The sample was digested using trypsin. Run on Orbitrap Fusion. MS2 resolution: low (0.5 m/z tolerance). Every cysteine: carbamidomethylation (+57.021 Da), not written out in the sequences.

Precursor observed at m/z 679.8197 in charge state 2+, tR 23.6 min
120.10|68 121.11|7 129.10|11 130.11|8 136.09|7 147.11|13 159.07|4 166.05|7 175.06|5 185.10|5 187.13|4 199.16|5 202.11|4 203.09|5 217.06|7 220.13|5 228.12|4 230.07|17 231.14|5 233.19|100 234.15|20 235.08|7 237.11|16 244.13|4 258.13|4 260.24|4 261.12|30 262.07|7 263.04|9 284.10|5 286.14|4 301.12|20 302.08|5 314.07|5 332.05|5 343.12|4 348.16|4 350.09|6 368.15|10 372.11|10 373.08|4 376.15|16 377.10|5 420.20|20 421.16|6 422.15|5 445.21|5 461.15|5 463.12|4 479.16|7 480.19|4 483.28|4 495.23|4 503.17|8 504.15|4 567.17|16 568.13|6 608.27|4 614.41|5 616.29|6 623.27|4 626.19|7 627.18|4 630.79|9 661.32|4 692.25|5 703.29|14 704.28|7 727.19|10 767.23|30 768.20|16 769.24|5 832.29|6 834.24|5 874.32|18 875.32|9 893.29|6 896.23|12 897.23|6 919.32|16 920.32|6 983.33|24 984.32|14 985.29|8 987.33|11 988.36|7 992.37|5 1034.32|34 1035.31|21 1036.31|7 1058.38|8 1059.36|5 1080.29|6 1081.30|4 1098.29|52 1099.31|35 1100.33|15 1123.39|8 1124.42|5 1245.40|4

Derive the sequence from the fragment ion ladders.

For the precursor at m/z 679.8197 in charge state 2+, the neutral mass is 1357.625 Da.

y-ion ladder, read starting at the C-terminus, from H2O plus a proton (19.018):
y1 147.11: +128.09 = K/Q
y2 260.24: +113.13 = L/I
y3 420.20: +159.96 = C(+57.02)
y4 567.17: +146.97 = possibly F, or M(+15.99)
y6 767.23: +200.06 = a mass that would fit A + E, or L/I + S, or T + V
y7 896.23: +129.00 = E
y8 983.33: +87.10 = S
y9 1098.29: +114.96 = D
y10 1245.40: +147.11 = F
End of the y ladder to MH+: 113.23 = L/I

b-ion ladder, read starting at the N-terminus, from a single proton (1.007):
b2 261.12: +260.11 = a mass that would fit E + M, or F + L/I, or L/I + M(+15.99), or P + Y
b3 376.15: +115.03 = D
b4 463.12: +86.97 = S

Sequence with mass gaps: LFDSE[200.06 Da][146.97 Da]CL(K/Q). L stands for leucine or isoleucine, which have the same mass.

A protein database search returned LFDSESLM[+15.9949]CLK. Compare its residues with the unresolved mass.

SL weighs 200.116, for the gap of 200.06.
M[+15.9949] weighs 147.035, for the gap of 146.97.
The peptide's calculated mass is 1357.626 Da.

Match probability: 99%
Fragment matches: 147.11 (y1), 260.24 (y2), 420.20 (y3), 567.17 (y4), 767.23 (y6), 896.23 (y7), 983.33 (y8), 1098.29 (y9), 1245.40 (y10), 261.12 (b2), 376.15 (b3), 463.12 (b4), 129.10 (y1-H2O), 1080.29 (y9-H2O), 445.21 (b4-H2O), 661.32 (b6-H2O), 233.19 (a2), 348.16 (a3), 120.10 (immonium F), 377.10 (b3+i), 421.16 (y3+i), 568.13 (y4+i), 768.20 (y6+i), 897.23 (y7+i), 984.32 (y8+i)